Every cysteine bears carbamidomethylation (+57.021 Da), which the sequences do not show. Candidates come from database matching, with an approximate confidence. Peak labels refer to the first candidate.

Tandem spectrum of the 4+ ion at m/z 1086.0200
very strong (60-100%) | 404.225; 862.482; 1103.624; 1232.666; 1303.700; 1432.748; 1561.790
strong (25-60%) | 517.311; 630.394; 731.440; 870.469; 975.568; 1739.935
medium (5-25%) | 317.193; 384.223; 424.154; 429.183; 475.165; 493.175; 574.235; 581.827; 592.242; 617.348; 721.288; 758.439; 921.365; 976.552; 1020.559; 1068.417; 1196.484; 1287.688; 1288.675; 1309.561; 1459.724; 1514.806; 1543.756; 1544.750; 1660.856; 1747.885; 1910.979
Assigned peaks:
y3	317.193
y4	404.225
y5	517.311
y6	630.394
y7	731.440
y8	862.482
y9	975.568
y10	1103.624
y11	1232.666
y12	1303.700
y13	1432.748
y14	1561.790
y15	1660.856
y16	1747.885
y14-NH3	1544.750
internal EMY	424.154
Putative IDs: {"YLYAPKDDYKHRMFWREMYSVEEAEQLMTLISAAR": "90%"}
Chemical formula: C196H294N50O56S3 | Calculated mass: 4340.0857 Da | Mass error: -8.0 ppm | Bond coverage: 14 of 34 | Source protein: Protein O-GlcNAcase (OGA, O60502) | Location: 93-127 | Species: Homo sapiens | Precursor neutral mass: 4340.051 Da

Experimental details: The sample derives from Homo sapiens. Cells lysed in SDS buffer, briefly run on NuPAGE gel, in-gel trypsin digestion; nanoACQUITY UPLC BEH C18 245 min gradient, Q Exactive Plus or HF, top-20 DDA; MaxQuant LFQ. Conditions of this sample: strain: OVISE; material: cultured cells; genotype: ARID1A mutant with tet-inducible wild-type ARID1A; treatment: vehicle (DMSO); time: 96 h; medium: RPMI 1640 with 10% fetal calf serum. Fragmentation method: HCD.